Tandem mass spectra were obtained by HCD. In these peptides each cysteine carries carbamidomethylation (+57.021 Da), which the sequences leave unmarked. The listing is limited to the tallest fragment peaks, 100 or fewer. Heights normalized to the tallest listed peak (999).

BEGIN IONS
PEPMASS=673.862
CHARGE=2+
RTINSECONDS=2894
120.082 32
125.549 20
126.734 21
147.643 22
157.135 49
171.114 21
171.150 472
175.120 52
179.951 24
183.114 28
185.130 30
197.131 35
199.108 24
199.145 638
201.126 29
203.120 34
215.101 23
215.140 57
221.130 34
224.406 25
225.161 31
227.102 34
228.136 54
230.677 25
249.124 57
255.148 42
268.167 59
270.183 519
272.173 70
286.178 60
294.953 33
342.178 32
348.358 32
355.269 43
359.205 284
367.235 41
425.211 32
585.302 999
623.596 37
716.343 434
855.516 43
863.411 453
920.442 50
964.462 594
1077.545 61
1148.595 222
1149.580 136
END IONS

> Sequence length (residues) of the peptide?
Its length is 12 residues.

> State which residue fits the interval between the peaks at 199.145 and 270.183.
gap=71.038; residue=alanine (A); residue mass=71.037

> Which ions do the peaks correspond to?
mz,ion
120.082,immonium F
157.135,internal AL-CO
171.114,internal VA
171.150,a2
175.120,y1
185.130,internal AL
197.131,internal LT-H2O
199.108,internal PE-CO
199.145,b2
215.140,internal LT
221.130,internal TF-CO
227.102,internal PE
249.124,internal TF
255.148,y2-NH3
268.167,internal ALT-H2O
270.183,b3
272.173,y2
286.178,internal ALT
342.178,y3-NH3
359.205,y3
585.302,y5
716.343,y6
863.411,y7
964.462,y8
1077.545,y9

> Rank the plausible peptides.
VVALTFMPESPR
Confidence in the match: 0.99

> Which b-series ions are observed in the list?
b2 and b3.

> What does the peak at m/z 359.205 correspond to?
The ion at m/z 359.205 is y3, corresponding to the last 3 residues (SPR), charge 1+.